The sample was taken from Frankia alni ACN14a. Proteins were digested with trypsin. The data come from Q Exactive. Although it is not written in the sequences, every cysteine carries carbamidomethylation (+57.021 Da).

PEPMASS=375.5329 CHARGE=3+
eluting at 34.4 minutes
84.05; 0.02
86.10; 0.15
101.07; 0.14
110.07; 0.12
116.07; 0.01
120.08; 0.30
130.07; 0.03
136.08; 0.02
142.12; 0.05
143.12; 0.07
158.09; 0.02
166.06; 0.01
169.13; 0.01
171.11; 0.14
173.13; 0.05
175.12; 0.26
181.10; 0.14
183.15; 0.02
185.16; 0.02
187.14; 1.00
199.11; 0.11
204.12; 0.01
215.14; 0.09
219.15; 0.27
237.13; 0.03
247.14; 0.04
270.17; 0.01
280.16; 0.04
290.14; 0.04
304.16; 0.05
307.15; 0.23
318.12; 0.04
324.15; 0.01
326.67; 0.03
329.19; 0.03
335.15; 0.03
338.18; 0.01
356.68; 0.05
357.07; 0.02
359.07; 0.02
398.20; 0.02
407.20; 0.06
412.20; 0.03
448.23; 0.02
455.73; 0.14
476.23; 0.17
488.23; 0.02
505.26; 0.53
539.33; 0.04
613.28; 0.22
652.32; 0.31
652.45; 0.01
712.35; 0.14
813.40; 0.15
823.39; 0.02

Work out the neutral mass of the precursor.
That works out to 1123.577 Da: (m/z − 1.00728) × 3.

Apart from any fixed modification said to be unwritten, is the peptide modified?
No, nothing to report.

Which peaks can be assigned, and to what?
y1 175.12, y2 290.14, y3 476.23, y4 613.28, y4++ 307.15, y5 712.35, y5++ 356.68, y6 813.40, y7++ 455.73, y7+++ 304.16, b2 215.14, y1-NH3 158.09, y6-H2O++ 398.20, a2 187.14, internal PT-CO 171.11, internal PT-H2O 181.10, internal PT 199.11, internal VH 237.13, internal HW 324.15, internal TVH 338.18, imm L/I 86.10, imm H 110.07

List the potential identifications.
{"TLPTVHWDR": 0.99}